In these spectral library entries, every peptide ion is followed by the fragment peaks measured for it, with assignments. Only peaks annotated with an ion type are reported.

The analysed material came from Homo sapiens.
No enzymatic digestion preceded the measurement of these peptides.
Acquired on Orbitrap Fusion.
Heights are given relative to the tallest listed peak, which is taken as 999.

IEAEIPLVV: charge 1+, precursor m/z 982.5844
215.14	203	a2
217.15	359	y2
243.13	753	b2
286.18	27	a3
310.21	999	int PLV
312.12	157	int EAE-18
314.17	803	b3
324.23	64	int IPL
330.13	614	int EAE
330.24	60	y3
340.19	30	int EIP
409.28	43	y4-18
411.22	49	int AEIP
415.22	382	a4
423.30	81	int IPLV
425.20	118	b4-18
427.29	817	y4
443.21	997	b4
453.27	61	int EIPL
528.30	158	a5
540.38	49	y5
556.30	78	b5
625.36	67	a6
653.35	196	b6
Match confidence: almost certain

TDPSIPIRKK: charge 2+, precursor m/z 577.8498
129.10	28	y1-18
157.10	22	int PS-28
167.08	80	int PS-18
185.09	121	int PS
189.09	35	a2
217.08	45	b2
280.17	72	int PSI-18
298.18	24	int PSI
321.23	34	y5^2
367.24	17	int PIR
377.77	19	y6^2
383.16	51	b4-18
401.17	17	b4
460.81	14	y8-18^2
469.81	252	y8^2
495.34	40	int PIRK
496.24	13	b5-18
544.39	15	y4
624.42	62	y5-17
641.45	999	y5
754.53	114	y6
824.53	15	y7-17
841.56	248	y7
921.58	16	y8-17
938.62	289	y8
Match confidence: almost certain

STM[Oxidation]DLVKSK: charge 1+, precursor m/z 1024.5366
234.15	168	y2
362.24	756	y3
387.15	159	b4-64
433.14	201	b4-18
451.15	999	b4
461.31	600	y4
475.22	219	int M[Oxidation]DLV
500.24	575	b5-64
536.24	386	a5
546.22	220	b5-18
564.23	288	b5
599.30	276	b6-64
814.43	326	b8-64
Match confidence: almost certain